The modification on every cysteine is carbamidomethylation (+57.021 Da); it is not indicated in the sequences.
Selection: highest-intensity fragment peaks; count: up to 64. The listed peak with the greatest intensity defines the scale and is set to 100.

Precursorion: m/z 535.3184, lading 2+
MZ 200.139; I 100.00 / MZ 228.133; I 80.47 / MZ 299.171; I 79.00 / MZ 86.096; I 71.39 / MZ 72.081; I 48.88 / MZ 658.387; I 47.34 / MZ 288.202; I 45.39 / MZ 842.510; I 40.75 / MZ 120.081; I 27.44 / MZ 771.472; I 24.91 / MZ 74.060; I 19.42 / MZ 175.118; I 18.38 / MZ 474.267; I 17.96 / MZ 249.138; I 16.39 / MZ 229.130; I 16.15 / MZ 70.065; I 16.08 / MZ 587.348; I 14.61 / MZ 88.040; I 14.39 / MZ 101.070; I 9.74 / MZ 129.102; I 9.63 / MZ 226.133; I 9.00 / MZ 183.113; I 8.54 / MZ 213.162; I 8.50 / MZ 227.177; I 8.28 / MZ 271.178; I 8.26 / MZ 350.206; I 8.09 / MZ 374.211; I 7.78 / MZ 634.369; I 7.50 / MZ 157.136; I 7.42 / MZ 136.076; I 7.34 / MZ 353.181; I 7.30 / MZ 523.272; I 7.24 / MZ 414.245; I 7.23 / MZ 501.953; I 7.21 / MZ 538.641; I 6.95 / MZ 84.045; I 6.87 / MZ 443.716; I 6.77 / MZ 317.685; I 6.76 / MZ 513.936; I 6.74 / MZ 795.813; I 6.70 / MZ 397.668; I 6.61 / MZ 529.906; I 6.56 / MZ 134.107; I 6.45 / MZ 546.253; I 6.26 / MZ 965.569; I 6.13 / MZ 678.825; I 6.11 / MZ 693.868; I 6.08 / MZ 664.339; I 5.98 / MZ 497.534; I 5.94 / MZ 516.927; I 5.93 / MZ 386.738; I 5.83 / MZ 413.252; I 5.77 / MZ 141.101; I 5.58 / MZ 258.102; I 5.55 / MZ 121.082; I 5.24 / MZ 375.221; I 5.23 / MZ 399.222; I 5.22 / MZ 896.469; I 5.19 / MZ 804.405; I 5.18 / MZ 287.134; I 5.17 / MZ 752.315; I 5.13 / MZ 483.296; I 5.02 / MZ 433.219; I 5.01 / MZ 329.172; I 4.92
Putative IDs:
* NLAIAIADLR [very high, 99%]
Calculated mass: 1068.6291 Da
Precursor mass error: -6.4 ppm
Explained intensity: 57%
Fragment annotation: 86.096 is immonium L/I, 88.040 is immonium D, 175.118 is y_1, 200.139 is a_2, 228.133 is b_2, 271.178 is a_3, 288.202 is y_2, 299.171 is b_3, 474.267 is y_4, 483.296 is b_5, 587.348 is y_5, 658.387 is y_6, 771.472 is y_7, 842.510 is y_8

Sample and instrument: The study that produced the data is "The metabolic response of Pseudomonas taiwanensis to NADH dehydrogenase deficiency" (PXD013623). The origin of the sample is Pseudomonas taiwanensis. Sample conditions: strain: VLB120; material: cells. Digestion: trypsin. The spectra were recorded on 6550 iFunnel Q-TOF LC/MS.